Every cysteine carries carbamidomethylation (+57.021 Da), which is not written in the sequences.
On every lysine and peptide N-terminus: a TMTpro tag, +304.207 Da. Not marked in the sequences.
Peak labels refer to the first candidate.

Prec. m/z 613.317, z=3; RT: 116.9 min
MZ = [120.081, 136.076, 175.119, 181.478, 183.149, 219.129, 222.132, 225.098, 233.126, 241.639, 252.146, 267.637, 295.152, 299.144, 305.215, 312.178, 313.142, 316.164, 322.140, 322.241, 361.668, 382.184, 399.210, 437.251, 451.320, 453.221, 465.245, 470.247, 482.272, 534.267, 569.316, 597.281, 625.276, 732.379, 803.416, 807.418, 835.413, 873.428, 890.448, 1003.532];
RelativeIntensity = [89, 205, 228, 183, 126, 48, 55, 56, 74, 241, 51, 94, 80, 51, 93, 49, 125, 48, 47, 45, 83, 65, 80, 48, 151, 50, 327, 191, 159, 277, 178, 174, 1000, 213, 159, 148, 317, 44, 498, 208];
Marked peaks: 175.119 [y1 +R], 312.178 [y2 +H], 399.210 [y3 +S], 470.247 [y4 +A], 569.316 [y5 +V], 732.379 [y6 +Y], 803.416 [y7 +A], 890.448 [y8 +S], 1003.532 [y9 +L], 465.245 [b1 +C], 625.276 [b2 +C], 835.413 [b4 +PL], 295.152 [y2-NH3], 382.184 [y3-NH3], 453.221 [y4-NH3], 873.428 [y8-NH3], 437.251 [a1], 597.281 [a2], 807.418 [a4], 225.098 [SH internal], 322.140 [SAY internal], 136.076 [imm(Y)], 305.215 [tag ion]
ID: CCPLLSAYVASHR
P(correct): 99%
Mods: only the fixed ones | Calculated mass: 1836.9299 Da | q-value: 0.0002 | Precursor neutral mass: 1836.929 Da

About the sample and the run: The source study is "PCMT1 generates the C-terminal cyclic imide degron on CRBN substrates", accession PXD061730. The study's record names Homo sapiens and Mus musculus. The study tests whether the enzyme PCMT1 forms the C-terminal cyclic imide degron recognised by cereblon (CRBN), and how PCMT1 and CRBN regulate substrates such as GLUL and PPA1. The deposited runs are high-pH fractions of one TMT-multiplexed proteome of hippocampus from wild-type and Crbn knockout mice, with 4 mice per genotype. Recorded for this sample: run type: fraction series; material: hippocampus; tmt channels: wild type and Crbn knockout mice (4 each); fraction: 10. Proteins were cut into peptides with trypsin. Fragmentation: HCD; instrument: Orbitrap Eclipse.